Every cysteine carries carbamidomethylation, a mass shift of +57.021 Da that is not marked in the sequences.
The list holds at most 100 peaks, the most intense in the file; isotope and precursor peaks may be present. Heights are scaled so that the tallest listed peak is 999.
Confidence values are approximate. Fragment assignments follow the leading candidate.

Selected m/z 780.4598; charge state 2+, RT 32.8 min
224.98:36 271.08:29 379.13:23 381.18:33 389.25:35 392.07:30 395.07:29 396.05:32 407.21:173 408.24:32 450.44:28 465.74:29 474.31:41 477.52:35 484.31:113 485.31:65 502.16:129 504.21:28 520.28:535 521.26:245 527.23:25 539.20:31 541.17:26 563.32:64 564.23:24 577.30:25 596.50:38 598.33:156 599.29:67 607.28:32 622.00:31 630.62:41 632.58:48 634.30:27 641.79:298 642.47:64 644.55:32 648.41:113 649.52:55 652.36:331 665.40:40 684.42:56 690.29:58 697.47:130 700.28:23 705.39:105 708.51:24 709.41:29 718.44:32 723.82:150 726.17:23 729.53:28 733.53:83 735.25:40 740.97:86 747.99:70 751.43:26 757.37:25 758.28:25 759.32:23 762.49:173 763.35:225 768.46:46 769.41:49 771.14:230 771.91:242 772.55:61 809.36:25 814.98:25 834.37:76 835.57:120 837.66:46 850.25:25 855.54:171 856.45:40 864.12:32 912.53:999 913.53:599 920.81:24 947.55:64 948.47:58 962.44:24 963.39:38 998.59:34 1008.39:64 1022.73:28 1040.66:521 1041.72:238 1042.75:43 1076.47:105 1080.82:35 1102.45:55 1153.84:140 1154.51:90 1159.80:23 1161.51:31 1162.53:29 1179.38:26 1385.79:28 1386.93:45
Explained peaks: 484.31 y4+, 598.33 y5+, 697.47 y6+, 768.46 y7+, 855.54 y8+, 912.53 y9+, 1040.66 y10+, 1153.84 y11+, 641.79 y12++, 407.21 b3+, 520.28 b4+, 648.41 b5+, 705.39 b6+, 1076.47 b10+, 1385.79 b13+, 751.43 y7-NH3+, 389.25 b3-H2O+, 502.16 b4-H2O+, 379.13 a3+, 408.24 b3+ 13C, 521.26 b4+ 13C, 599.29 y5+ 13C, 649.52 b5+ 13C, 856.45 y8+ 13C, 913.53 y9+ 13C, 1041.72 y10+ 13C
Interpretation: YDKIKGSAVNPVLR (prob. 99%)
Elemental formula: C70H118N20O20
Theoretical neutral mass: 1558.8831 Da
Intensity explained: 56%
Bond coverage: 10 of 13
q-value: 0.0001
Neutral mass: 1558.905 Da

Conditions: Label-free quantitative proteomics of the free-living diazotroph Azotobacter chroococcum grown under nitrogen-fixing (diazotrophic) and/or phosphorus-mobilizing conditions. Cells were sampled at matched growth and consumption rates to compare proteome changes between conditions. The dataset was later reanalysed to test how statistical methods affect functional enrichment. Recorded for this sample: organism: Azotobacter chroococcum; strain: NCIMB 8003; material: cells. The digesting enzyme was trypsin. Instrument = Orbitrap Fusion; fragmentation = CID. Fragment m/z values are accurate only to about 0.5.